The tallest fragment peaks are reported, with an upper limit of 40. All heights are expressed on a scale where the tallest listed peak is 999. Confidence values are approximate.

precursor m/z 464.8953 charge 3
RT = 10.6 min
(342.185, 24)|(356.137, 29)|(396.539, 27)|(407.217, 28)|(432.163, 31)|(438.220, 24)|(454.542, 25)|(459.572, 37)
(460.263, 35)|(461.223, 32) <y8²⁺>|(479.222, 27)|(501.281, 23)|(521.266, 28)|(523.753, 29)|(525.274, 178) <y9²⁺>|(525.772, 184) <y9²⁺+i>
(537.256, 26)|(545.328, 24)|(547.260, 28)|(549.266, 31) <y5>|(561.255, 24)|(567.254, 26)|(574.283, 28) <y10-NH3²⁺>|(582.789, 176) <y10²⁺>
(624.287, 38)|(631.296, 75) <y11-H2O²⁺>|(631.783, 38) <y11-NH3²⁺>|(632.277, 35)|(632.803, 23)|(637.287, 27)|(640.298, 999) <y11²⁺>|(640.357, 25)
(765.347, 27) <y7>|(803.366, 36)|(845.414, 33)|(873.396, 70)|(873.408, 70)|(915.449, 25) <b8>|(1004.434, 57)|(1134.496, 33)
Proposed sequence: IDDKRSEAAMEK
Certainty: 99%
Modifications: none; Formula: C56H97N17O22S; Theoretical neutral mass: 1391.6715 Da; Error: -5.3 ppm; Matched intensity: 66%; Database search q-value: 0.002; Neutral mass: 1391.664 Da

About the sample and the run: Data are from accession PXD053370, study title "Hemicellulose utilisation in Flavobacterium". The sample material stems from Flavobacterium sp. F52. Experimental condition: strain: DSM2064 (UW101); material: whole cells; medium: minimal A medium with xyloglucan. Digestion of the proteins employed trypsin. Instrument: Orbitrap Fusion.